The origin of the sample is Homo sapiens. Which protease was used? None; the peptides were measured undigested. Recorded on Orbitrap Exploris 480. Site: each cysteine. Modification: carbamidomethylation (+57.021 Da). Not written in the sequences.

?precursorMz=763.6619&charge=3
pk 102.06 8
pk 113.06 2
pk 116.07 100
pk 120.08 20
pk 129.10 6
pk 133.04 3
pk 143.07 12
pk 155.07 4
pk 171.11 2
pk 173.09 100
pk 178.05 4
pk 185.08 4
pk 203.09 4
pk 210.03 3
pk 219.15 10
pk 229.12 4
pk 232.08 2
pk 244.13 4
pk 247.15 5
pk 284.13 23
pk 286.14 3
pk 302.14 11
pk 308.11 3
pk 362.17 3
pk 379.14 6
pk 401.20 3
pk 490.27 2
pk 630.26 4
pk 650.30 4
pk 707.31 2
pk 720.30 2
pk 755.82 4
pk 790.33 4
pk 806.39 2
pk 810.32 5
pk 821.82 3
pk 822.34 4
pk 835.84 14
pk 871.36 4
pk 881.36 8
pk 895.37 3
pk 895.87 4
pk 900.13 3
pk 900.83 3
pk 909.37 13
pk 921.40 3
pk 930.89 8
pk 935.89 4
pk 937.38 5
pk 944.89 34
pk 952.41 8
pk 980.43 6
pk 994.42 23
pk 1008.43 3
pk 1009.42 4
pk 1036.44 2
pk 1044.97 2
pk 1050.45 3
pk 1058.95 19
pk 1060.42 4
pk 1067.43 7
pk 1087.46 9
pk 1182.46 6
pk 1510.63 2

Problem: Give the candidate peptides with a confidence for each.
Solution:
  FVDKCCAADDKEACFAVEGP 99%

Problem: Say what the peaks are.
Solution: [(116.07, "y1 +P"), (173.09, "y2 +G"), (302.14, "y3 +E"), (401.20, "y4 +V"), (247.15, "b2 +FV"), (362.17, "b3 +D"), (490.27, "b4 +K"), (650.30, "b5 +C"), (810.32, "b6 +C"), (881.36, "b7 +A"), (952.41, "b8 +A"), (1067.43, "b9 +D"), (1182.46, "b10 +D"), (720.30, "b12²⁺ +KE"), (1510.63, "b13 +A"), (755.82, "b13²⁺"), (835.84, "b14²⁺ +C"), (909.37, "b15²⁺ +F"), (944.89, "b16²⁺ +A"), (994.42, "b17²⁺ +V"), (1058.95, "b18²⁺ +E"), (1087.46, "b19²⁺ +G"), (284.13, "y3-H2O"), (935.89, "b16-H2O²⁺"), (219.15, "a2"), (171.11, "int AV"), (229.12, "int VE"), (232.08, "int CA"), (244.13, "int DK"), (286.14, "int VEG"), (308.11, "int CF"), (379.14, "int ACF"), (102.06, "imm. E"), (120.08, "imm. F"), (133.04, "imm. C(cam)")]

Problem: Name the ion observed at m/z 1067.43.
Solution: The peak at m/z 1067.43 belongs to b9, i.e. the first 9 residues (FVDKCCAAD), charge 1+.